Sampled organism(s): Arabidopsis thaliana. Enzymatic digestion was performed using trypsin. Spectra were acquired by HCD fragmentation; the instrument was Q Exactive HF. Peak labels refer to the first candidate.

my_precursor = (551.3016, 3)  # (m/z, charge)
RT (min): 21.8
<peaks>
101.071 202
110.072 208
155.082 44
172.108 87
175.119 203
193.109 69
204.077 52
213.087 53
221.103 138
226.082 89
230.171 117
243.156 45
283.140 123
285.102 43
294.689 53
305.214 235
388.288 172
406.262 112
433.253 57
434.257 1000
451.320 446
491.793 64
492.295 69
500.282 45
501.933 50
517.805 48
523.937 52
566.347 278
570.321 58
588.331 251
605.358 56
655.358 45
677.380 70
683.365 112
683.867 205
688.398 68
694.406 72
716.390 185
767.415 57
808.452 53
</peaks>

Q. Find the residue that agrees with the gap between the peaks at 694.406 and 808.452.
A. A difference of 114.046 is observed; it matches asparagine (N), residue mass 114.043.

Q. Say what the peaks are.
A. 451.320 y1 +K(+304.21); 566.347 y2 +D; 694.406 y3 +Q; 808.452 y4 +N; 434.257 b1 +(+304.21)-E; 588.331 b3 +PG; 716.390 b4 +Q; 677.380 y3-NH3; 570.321 b3-H2O; 406.262 a1; 688.398 a4; 155.082 internal PG; 283.140 internal PGQ; 101.071 immonium Q; 305.214 tag ion

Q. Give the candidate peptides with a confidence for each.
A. {"(+304.21)-EPGQQNQDK(+304.21)": 0.99}

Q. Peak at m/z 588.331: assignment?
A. Ion b3 is the peak at m/z 588.331: the first 3 residues (EPG), charge 1+.

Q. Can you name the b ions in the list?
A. b1, b3 and b4.

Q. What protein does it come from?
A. Ribonuclease TUDOR 1 (TSN1, Q8VZG7), residues 118 to 126 (not unique: other genes encoding it, 2).

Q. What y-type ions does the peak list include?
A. y1, y2, y3 and y4.